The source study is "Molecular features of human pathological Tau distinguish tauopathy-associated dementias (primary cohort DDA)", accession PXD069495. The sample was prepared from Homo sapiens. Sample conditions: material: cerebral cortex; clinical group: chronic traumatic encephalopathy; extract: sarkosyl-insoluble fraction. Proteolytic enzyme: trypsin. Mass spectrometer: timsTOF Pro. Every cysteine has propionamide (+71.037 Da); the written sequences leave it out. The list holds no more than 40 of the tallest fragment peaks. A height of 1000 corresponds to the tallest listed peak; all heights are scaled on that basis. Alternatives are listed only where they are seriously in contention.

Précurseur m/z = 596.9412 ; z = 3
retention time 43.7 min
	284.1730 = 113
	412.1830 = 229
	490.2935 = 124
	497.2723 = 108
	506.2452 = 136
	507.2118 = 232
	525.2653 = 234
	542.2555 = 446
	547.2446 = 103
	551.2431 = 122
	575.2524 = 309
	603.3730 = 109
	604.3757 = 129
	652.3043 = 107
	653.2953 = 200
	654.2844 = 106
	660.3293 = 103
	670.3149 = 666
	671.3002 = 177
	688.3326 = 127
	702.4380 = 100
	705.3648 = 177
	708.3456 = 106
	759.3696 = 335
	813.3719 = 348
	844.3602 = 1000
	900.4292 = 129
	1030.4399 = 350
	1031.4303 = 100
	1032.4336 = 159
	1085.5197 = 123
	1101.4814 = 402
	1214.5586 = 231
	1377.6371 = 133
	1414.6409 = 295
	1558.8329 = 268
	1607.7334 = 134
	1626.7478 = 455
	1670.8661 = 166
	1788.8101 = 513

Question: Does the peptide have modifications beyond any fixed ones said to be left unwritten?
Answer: No modifications to list.

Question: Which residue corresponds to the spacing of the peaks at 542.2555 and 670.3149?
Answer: That is a gap of 128.0594, so it matches glutamine (Q) (residue mass 128.0586).

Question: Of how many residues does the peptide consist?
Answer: Number of residues: 14.

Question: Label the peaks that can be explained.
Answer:
  284.1730 y2
  542.2555 y4
  670.3149 y5
  844.3602 y6
  1030.4399 y7
  1101.4814 y8
  551.2431 y8²⁺
  1214.5586 y9
  1414.6409 y11
  813.3719 y13²⁺
  575.2524 b5
  688.3326 b6
  759.3696 b7
  652.3043 y5-H2O
  653.2953 y5-NH3
  507.2118 y7-NH3²⁺
  1607.7334 y13-H2O
  671.3002 b6-NH3
  1788.8101 p
  412.1830 int PNAE
  525.2653 int PNAEL

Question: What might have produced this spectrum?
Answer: YPNAELAWCQEEHK
Confidence in the match: 99%